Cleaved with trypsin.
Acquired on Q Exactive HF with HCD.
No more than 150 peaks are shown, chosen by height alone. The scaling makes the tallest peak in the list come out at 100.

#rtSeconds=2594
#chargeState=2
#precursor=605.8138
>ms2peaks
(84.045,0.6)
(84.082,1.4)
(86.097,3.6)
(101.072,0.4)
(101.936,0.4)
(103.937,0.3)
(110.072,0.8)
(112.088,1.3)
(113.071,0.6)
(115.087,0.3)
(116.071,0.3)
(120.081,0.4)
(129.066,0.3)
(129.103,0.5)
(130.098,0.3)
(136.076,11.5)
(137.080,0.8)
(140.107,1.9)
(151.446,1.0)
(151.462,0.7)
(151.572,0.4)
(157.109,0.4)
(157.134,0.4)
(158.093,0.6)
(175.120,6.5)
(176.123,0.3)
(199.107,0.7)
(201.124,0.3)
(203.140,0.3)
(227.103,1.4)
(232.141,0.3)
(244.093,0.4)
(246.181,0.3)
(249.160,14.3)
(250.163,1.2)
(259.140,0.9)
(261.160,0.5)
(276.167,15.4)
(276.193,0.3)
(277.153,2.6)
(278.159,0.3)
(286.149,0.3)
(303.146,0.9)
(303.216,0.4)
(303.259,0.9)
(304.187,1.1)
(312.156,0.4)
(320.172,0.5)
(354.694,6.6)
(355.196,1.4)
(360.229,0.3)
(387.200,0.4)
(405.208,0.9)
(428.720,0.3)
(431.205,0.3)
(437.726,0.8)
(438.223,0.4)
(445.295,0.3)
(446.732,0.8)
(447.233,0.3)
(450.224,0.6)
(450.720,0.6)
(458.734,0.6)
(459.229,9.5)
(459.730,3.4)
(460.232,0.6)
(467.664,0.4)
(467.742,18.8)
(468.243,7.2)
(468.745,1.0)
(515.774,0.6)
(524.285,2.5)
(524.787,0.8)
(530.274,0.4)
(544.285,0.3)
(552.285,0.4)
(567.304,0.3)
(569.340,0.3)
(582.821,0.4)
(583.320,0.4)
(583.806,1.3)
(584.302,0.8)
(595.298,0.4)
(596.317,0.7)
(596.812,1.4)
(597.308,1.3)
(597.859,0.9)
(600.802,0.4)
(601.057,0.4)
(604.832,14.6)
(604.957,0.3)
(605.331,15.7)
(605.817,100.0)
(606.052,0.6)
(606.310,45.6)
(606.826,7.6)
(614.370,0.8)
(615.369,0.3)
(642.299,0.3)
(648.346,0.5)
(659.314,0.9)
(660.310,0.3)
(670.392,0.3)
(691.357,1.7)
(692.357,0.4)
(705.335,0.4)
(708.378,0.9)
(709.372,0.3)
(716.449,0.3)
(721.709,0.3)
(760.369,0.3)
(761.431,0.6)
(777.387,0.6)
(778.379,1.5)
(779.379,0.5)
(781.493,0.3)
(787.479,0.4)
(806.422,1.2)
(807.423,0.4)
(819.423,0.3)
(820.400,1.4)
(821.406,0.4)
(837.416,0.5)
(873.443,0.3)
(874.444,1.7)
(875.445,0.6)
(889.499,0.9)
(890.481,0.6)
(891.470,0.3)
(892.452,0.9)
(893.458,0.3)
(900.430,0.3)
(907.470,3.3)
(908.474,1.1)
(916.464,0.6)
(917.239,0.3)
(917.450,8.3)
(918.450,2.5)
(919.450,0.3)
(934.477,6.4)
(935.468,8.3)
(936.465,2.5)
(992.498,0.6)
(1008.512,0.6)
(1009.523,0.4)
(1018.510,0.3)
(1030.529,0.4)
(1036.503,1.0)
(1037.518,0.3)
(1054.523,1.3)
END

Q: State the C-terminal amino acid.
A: Arginine (R).

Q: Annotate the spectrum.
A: 84.045 = immonium E-H2O; 86.097 = immonium L/I; 112.088 = immonium R-NH3; 120.081 = immonium F; 136.076 = immonium Y; 137.080 = immonium Y iso1; 157.109 = y1-H2O; 158.093 = y1-NH3; 175.120 = y1; 176.123 = y1 iso1; 199.107 = int PE-CO; 227.103 = int PE; 249.160 = a2; 250.163 = a2 iso1; 259.140 = b2-H2O; 276.167 = y2; 277.153 = b2; 278.159 = b2 iso1; 354.694 = y5++; 355.196 = y5++ iso1; 387.200 = y3-H2O; 405.208 = y3; 458.734 = y7-H2O++; 459.229 = b7-H2O++; 459.730 = b7-H2O++ iso1; 460.232 = b7-H2O++ iso2; 467.742 = y7++; 468.243 = y7++ iso1; 468.745 = y7++ iso2; 515.774 = y8-NH3++; 524.285 = y8++; 524.787 = y8++ iso1; 530.274 = int PEFR; 544.285 = y4-NH3; 596.812 = p-H2O++; 597.308 = p-H2O++ iso1; 605.817 = p++; 659.314 = int PEFRE; 691.357 = y5-NH3; 692.357 = y5-NH3 iso1; 708.378 = y5; 760.369 = int PEFRET; 806.422 = b6; 807.423 = b6 iso1; 819.423 = y6-H2O; 820.400 = y6-NH3; 821.406 = y6-NH3 iso1; 837.416 = y6; 907.470 = a7; 908.474 = a7 iso1; 916.464 = y7-H2O; 917.450 = b7-H2O; 918.450 = b7-H2O iso1; 919.450 = b7-H2O iso2; 934.477 = y7; 935.468 = b7; 936.465 = b7 iso1; 1008.512 = a8; 1009.523 = a8 iso1; 1018.510 = b8-H2O; 1030.529 = y8-NH3; 1036.503 = b8

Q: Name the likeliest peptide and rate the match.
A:
- YLPEFRETR - 99%